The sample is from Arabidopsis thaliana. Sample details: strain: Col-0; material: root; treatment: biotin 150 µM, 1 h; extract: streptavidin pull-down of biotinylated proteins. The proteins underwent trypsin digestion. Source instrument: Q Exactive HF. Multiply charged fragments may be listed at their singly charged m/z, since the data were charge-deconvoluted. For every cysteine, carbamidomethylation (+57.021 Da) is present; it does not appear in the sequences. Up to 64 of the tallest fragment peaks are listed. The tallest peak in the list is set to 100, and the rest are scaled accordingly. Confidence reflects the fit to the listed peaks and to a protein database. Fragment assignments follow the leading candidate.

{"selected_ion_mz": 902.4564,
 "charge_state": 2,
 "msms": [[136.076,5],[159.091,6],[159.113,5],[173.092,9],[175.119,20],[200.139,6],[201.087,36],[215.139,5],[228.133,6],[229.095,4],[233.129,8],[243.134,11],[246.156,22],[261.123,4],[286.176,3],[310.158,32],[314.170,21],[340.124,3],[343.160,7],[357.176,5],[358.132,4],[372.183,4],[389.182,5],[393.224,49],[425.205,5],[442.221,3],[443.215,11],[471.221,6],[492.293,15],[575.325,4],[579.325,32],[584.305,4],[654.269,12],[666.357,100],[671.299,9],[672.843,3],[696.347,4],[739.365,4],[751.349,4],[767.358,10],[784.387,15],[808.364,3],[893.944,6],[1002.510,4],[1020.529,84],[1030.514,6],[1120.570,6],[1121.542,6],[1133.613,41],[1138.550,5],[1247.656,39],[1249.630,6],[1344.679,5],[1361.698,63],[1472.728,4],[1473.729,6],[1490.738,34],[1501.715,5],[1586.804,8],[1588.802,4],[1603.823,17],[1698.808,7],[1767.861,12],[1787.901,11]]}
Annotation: 175.119 -> y1; 246.156 -> y2; 393.224 -> y3; 492.293 -> y4; 579.325 -> y5; 666.357 -> y6; 1020.529 -> y7; 1133.613 -> y8; 1247.656 -> y9; 1361.698 -> y10; 1490.738 -> y11; 1603.823 -> y12; 201.087 -> b2; 314.170 -> b3; 443.215 -> b4; 671.299 -> b6; 784.387 -> b7; 1138.550 -> b8; 1002.510 -> y7-H2O; 1344.679 -> y10-NH3; 672.843 -> y10-NH3++; 1472.728 -> y11-H2O; 1586.804 -> y12-NH3; 425.205 -> b4-H2O; 654.269 -> b6-NH3; 767.358 -> b7-NH3; 173.092 -> a2; 286.176 -> a3; 893.944 -> precursor-NH3++; 200.139 -> NL-CO internal; 215.139 -> EI-CO internal; 228.133 -> NL internal; 229.095 -> NN internal; 243.134 -> EI internal; 357.176 -> IEN internal; 471.221 -> IENN internal; 696.347 -> NNLK[Biotin] internal; 1473.729 -> y11-H2O isotope
Potential peptides: {"AEIENNLK[Biotin]SSVFAR": 0.90}
Elemental formula: C78H126N22O25S; Monoisotopic mass: 1802.8985 Da; Precursor error: -0.2 ppm; Bonds covered: 12 of 13; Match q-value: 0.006